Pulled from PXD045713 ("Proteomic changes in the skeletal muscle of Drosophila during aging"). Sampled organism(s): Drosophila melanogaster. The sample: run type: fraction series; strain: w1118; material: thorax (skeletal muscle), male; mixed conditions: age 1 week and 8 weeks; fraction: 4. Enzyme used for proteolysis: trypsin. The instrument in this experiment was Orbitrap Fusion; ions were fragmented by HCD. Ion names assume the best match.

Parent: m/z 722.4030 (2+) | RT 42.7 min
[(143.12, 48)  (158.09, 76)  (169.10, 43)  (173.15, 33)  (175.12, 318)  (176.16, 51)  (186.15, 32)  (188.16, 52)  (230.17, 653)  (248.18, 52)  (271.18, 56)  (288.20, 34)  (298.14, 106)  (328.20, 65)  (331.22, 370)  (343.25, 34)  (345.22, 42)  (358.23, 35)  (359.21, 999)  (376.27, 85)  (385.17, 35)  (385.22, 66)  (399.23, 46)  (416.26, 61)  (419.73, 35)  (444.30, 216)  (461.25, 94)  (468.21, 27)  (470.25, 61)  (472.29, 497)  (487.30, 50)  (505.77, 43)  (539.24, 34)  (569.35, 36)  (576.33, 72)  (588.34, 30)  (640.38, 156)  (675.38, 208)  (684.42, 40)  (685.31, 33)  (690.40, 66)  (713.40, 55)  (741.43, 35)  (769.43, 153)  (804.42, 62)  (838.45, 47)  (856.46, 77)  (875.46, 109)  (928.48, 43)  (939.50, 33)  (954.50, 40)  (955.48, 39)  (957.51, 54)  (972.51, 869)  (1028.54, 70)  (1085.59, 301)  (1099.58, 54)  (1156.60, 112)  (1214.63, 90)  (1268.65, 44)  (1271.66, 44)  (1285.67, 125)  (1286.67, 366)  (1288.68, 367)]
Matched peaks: 175.12 -> y1 | 288.20 -> y2 | 345.22 -> y3 | 416.26 -> y4 | 487.30 -> y5 | 588.34 -> y6 | 675.38 -> y7 | 804.42 -> y8 | 875.46 -> y9 | 972.51 -> y10 | 1085.59 -> y11 | 359.21 -> b1 | 472.29 -> b2 | 569.35 -> b3 | 640.38 -> b4 | 769.43 -> b5 | 856.46 -> b6 | 957.51 -> b7 | 1028.54 -> b8 | 1099.58 -> b9 | 1156.60 -> b10 | 158.09 -> y1-NH3 | 271.18 -> y2-NH3 | 328.20 -> y3-NH3 | 399.23 -> y4-NH3 | 954.50 -> y10-H2O | 955.48 -> y10-NH3 | 838.45 -> b6-H2O | 939.50 -> b7-H2O | 331.22 -> a1 | 444.30 -> a2 | 741.43 -> a5 | 713.40 -> prec-H2O^2 | 169.10 -> int PA | 298.14 -> int PAE | 385.17 -> int PAES | 230.17 -> cleaved tag
Sequence: [TMT6plex]-ELPAESTAAGIR [99%]
Error: -1.2 ppm
Bond coverage: 11 of 11
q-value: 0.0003
Source protein: sphingosine kinase (Sk1, Q9VYY8)
Taxon: Drosophila melanogaster
Observed mass: 1442.791 Da